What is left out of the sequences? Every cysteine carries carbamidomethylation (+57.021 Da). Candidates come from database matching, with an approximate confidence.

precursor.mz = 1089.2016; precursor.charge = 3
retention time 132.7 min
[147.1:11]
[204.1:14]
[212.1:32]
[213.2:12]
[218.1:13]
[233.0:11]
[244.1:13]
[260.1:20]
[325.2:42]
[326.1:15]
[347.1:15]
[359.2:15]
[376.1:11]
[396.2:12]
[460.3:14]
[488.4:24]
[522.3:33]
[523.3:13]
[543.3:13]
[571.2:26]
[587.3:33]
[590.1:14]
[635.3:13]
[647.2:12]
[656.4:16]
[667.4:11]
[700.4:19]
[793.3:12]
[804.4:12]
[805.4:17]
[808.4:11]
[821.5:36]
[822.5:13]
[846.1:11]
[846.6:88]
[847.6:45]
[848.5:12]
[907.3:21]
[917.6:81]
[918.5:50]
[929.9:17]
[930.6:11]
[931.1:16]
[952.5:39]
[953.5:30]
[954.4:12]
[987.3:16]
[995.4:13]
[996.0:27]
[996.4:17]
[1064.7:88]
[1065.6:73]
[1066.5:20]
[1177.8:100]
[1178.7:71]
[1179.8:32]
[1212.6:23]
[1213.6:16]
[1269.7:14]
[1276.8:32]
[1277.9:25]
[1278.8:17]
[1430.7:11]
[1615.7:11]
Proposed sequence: NTQNLLHMPYGCGEQN(deam)MVLFAPNIYVLK [0.65]; NTQNLLHMPYGCGEQ(deam)NMVLFAPNIYVLK [0.30]
Too few site-determining ions to place the modification firmly.
Measured neutral mass: 3264.583 Da
Annotated peaks under the best match: 147.1 is y1, 260.1 is y2, 359.2 is y3, 522.3 is y4, 846.6 is y7, 917.6 is y8, 1064.7 is y9, 1177.8 is y10, 1276.8 is y11, 571.2 is b5, 821.5 is b7, 952.5 is b8, 1212.6 is b10, 1269.7 is b11, 1615.7 is b14, 808.4 is b14^2, 929.9 is b16^2, 995.4 is b17^2, 667.4 is b6-NH3, 804.4 is b7-NH3, 543.3 is a5, 656.4 is a6, 635.3 is b11^2 or y5, 523.3 is y4+i, 822.5 is b7+i, 847.6 is y7+i, 918.5 is y8+i, 953.5 is b8+i, 1065.6 is y9+i, 1178.7 is y10+i, 1213.6 is b10+i, 1277.9 is y11+i

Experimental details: Species sampled: Mus musculus. The peptides come from proteins digested with trypsin. Expect fragment mass errors of up to 0.5 m/z.